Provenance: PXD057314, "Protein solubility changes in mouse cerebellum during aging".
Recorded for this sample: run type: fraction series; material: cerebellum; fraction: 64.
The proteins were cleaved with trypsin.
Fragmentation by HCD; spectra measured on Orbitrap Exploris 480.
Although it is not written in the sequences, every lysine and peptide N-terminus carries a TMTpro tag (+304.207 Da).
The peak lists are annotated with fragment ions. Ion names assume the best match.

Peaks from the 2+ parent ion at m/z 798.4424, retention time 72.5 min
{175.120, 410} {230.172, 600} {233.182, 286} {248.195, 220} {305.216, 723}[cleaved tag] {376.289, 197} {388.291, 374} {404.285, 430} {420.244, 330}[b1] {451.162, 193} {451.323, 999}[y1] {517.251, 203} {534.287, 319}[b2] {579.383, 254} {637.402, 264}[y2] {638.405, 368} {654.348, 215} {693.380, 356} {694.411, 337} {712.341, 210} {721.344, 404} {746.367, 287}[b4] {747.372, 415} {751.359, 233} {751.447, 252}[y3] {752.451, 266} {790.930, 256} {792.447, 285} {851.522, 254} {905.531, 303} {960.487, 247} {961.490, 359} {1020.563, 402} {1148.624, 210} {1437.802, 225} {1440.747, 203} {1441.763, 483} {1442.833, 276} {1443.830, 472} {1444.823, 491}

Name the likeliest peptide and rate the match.
DNPDVNWK
Confidence in the match: 0.98

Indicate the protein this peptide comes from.
DnaJ heat shock protein family (Hsp40) member C13 (Dnajc13, D4AFX7), residues 1960 to 1967.